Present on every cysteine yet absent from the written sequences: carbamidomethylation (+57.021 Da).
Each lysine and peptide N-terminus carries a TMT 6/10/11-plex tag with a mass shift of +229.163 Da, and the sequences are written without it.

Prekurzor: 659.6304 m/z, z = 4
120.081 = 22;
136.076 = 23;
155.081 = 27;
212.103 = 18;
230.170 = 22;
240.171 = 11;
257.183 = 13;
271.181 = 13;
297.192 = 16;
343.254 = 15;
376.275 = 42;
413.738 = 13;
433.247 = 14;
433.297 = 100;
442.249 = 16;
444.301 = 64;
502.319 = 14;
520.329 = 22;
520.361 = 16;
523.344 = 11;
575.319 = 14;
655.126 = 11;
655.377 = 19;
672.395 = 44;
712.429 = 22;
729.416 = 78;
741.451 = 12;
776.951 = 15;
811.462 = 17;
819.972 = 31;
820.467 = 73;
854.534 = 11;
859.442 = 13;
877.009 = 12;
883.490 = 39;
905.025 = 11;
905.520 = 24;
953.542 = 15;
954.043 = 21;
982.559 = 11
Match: LTPMGPGISELRPVLDN[Ammonia-loss]LSGK
Confidence: likely, 70%
Not ruled out: anything else (unlikely, 30%)
Explained peaks:
y1: 376.275
y2: 433.297
y3: 520.329
y11^2+: 712.429
y12^2+: 776.951
y13^2+: 820.467
y14^2+: 877.009
y15^2+: 905.520
y16^2+: 954.043
y17^2+: 982.559
y17^3+: 655.377
b1: 343.254
b2: 444.301
b4: 672.395
b5: 729.416
b7: 883.490
b16^2+: 953.542
y3-18: 502.319
y13-18^2+: 811.462
b3-18: 523.344
p-18^4+: 655.126
internal GP: 155.081
internal GPG: 212.103
cleaved tag: 230.170

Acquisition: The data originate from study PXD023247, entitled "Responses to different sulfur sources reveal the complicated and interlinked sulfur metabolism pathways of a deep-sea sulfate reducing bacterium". The sample material stems from Oceanidesulfovibrio marinus. The sample: run type: fraction series; strain: CS1; material: cells. Digestion protease: trypsin. Instrument = Q Exactive Plus; fragmentation = HCD.